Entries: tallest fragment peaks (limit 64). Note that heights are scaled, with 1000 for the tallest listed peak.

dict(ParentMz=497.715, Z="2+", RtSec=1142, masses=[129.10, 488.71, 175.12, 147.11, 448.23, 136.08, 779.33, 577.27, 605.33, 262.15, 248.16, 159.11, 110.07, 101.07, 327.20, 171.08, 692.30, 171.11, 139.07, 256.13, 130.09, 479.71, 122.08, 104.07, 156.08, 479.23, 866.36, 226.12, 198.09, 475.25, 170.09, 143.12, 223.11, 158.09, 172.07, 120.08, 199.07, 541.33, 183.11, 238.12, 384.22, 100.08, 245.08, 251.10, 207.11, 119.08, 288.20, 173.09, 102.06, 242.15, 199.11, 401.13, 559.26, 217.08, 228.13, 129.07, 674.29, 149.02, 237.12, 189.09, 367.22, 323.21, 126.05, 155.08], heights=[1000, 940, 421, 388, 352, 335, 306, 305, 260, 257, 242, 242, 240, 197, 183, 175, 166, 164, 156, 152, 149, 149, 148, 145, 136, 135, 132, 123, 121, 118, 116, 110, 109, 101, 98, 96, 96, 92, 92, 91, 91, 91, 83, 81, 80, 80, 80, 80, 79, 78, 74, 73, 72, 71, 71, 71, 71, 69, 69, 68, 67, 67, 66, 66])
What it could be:
1. QSSDEWSR - confident
Formula: C40H59N13O17
Explained intensity: 35%
Bond coverage: 7 of 7
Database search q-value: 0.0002
Marked peaks: parent-H2O²⁺ (488.71), y1 (175.12), y3 (448.23), y6 (779.33), y4 (577.27), y2 (262.15), a1 (101.07), y5 (692.30), y7 (866.36), b2-H2O (198.09), y1-NH3 (158.09), b2-NH3 (199.07), immonium E (102.06), b4-NH3 (401.13), y4-H2O (559.26), y5-H2O (674.29)

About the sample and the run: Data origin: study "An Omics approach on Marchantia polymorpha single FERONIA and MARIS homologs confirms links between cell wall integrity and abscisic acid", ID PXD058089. Sample source (organism): Marchantia polymorpha. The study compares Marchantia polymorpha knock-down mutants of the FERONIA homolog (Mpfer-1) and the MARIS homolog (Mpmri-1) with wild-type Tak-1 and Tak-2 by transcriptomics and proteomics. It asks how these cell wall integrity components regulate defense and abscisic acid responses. Conditions of this sample: run type: fraction series; material: thallus with rhizoids; pooled conditions: Tak-1, Tak-2, Mpfer-1, Mpmri-1; extract: strong cation exchange fractionation; fraction: SCX fraction 6. Protein digestion was performed with trypsin. Acquisition: HCD on Q Exactive Plus.